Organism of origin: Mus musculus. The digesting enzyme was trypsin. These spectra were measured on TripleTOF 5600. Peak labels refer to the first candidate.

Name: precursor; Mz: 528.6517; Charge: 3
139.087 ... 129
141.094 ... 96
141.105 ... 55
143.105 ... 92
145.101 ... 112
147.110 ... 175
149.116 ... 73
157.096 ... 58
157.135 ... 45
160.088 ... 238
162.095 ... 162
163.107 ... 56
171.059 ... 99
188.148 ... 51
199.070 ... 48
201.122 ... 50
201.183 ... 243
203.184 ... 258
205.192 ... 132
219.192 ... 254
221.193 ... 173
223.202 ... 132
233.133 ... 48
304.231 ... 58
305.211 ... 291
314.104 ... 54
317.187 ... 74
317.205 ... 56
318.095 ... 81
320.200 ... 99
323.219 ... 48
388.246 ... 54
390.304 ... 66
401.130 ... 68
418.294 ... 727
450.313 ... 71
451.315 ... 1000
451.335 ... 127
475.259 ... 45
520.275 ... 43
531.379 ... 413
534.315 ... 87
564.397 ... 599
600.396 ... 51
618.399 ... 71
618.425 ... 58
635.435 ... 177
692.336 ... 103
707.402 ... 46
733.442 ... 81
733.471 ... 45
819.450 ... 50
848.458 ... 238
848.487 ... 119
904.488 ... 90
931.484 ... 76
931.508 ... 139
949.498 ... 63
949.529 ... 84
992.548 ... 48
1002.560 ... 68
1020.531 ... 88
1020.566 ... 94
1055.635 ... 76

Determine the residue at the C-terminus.
Lysine, written K.

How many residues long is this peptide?
Residue count: 9.

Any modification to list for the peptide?
Yes. The peptide carries the following: an iTRAQ 8-plex tag on the N-terminus and an iTRAQ 8-plex tag on K9.

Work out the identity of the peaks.
201.122  internal-LS
305.211  cleaved tag
390.304  a1+
418.294  b1+
451.315  y1+
475.259  y6-NH3++
531.379  b2+
564.397  y2+
600.396  b3-H2O+
618.425  b3+
635.435  y3+
733.442  b4+
848.458  b5+
931.508  b6-H2O+
949.529  b6+
992.548  a7+
1002.560  b7-H2O+
1020.566  b7+

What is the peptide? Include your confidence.
1. [iTRAQ8plex]-ILSDDTALK[iTRAQ8plex] (confidence 99%)

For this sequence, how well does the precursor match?
The computed m/z is 528.6537; the error is therefore -3.7 ppm.

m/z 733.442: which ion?
Assignment for m/z 733.442: b4+, i.e. the first 4 residues (ILSD), charge 1+.